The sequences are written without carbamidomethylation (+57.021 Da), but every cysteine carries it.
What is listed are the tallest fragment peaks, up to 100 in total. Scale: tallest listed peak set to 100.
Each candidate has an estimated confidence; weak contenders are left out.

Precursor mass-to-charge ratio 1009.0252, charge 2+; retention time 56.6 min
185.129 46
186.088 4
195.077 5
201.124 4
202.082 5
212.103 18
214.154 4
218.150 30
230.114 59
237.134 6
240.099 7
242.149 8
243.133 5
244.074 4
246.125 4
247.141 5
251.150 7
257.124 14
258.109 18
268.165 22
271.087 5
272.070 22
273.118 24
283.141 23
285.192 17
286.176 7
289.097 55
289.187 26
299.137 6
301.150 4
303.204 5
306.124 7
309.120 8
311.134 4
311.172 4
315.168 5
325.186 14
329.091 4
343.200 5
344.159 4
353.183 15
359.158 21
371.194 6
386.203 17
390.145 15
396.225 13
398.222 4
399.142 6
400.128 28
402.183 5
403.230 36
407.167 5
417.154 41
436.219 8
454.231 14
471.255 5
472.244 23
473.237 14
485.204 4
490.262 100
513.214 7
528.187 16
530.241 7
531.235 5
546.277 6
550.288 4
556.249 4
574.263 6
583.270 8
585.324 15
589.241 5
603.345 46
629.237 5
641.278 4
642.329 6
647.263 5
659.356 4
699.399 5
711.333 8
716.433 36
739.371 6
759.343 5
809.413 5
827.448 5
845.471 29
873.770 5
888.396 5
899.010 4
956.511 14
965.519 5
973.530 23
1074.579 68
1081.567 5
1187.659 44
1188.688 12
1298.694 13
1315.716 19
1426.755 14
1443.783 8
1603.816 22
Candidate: IATQCQQLTQELLSNAAK
ID confidence: 99%
Formula: C84H145N25O30S
Monoisotopic mass: 2016.0310 Da
Error: +2.4 ppm
Cleavages seen: 15 of 17
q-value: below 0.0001
Protein match: Cilia- and flagella-associated protein 58 central coiled coil domain-containing protein (LMXM_36_5020, E9ATT6)
Residues whose order the peaks leave open: I1-A2, A17-K18
Fragment matches:
185.129	b2
186.088	int. NA
201.124	y2-NH3
202.082	int. SN
212.103	int. TQ-H2O
214.154	int. QL-CO
218.150	y2
230.114	int. TQ
240.099	int. QE-H2O
242.149	int. QL
243.133	int. EL
257.124	int. QQ
258.109	int. QE
268.165	b3-H2O
273.118	int. SNA
283.141	int. ATQ-H2O
286.176	b3
289.097	int. QC
289.187	y3
301.150	int. ATQ
315.168	int. LSN
325.186	int. QLT-H2O
343.200	int. QLT
353.183	int. QEL-H2O
359.158	int. TQE
371.194	int. QEL
386.203	y4-NH3
390.145	int. TQC
396.225	b4-H2O
403.230	y4
417.154	int. QCQ
471.255	int. QQLT
472.244	int. LTQE
473.237	y5-NH3
490.262	y5
530.241	int. CQQL
556.249	b5-H2O
574.263	b5
603.345	y6
699.399	y7-NH3
716.433	y7
845.471	y8
956.511	y9-NH3
973.530	y9
1074.579	y10
1187.659	y11
1298.694	y12-NH3
1315.716	y12
1426.755	y13-NH3
1443.783	y13
1603.816	y14

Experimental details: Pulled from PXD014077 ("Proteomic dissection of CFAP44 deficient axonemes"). The biological source of the sample is Leishmania mexicana MHOM/GT/2001/U1103. Sample conditions: strain: MHOM/GT/2001/U1103 Cas9 T7; material: flagellar skeletons (axonemes) of promastigotes; genotype: parental (Cas9 T7); extract: detergent- and salt-insoluble flagellar skeleton fraction. Digestion protease: trypsin. The mass spectrometer used was Q Exactive, with HCD as the fragmentation method.